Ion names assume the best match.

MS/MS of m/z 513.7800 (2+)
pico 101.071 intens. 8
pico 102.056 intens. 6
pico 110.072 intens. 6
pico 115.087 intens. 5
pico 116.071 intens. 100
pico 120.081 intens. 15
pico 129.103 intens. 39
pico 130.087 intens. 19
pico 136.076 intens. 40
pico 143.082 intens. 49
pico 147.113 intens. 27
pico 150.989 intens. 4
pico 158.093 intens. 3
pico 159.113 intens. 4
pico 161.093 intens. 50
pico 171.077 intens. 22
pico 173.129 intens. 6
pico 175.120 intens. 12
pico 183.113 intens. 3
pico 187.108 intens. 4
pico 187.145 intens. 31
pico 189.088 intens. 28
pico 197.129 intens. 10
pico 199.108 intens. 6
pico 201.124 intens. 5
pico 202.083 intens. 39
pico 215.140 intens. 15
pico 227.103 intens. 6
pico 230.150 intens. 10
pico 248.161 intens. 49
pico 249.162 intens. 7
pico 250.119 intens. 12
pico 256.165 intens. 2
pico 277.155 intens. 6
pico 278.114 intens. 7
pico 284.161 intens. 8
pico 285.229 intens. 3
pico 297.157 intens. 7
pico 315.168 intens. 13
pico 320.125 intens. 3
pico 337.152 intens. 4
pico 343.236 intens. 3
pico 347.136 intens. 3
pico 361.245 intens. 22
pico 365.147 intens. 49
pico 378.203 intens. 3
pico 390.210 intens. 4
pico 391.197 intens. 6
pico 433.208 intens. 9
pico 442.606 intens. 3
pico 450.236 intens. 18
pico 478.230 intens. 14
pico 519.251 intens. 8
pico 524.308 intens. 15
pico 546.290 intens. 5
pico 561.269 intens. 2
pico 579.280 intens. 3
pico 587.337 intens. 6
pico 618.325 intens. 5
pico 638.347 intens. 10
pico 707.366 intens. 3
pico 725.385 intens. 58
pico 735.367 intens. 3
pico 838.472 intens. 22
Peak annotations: y1 (147.113); y2 (248.161); y3 (361.245); y4 (524.308); y5 (638.347); y6 (725.385); y7 (838.472); b2 (189.088); y1-H2O (129.103); y1-NH3 (130.087); y2-H2O (230.150); y3-H2O (343.236); b2-H2O (171.077); b3-H2O (284.161); a2 (161.093); internal LS-CO (173.129); internal LS-H2O (183.113); internal TL-CO (187.145); internal TL-H2O (197.129); internal LS (201.124); internal SN (202.083); internal TL (215.140); internal YL-CO (249.162); internal NY-CO (250.119); internal YL (277.155); internal NY (278.114); internal LSN-H2O (297.157); internal LSN (315.168); internal SNY-H2O (347.136); internal SNY (365.147); internal YLT (378.203); internal NYL (391.197); internal LSNY (478.230); Y immonium (136.076)
Candidate: STLSNYLTK - 99%
Modifications: none | Elemental formula: C45H75N11O16 | Calculated mass: 1025.5393 Da | Intensity explained: 68% | Bonds covered: 7 of 8 | Neutral mass: 1025.545 Da

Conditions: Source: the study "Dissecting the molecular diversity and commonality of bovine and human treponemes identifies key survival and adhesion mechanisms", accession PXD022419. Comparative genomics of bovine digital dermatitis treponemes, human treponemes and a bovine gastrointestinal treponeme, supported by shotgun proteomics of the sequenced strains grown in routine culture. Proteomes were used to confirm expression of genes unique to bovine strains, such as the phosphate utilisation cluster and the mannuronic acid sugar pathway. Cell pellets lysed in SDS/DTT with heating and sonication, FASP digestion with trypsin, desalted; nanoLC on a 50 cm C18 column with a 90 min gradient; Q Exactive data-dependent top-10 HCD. enzyme=trypsin. Measured on Q Exactive.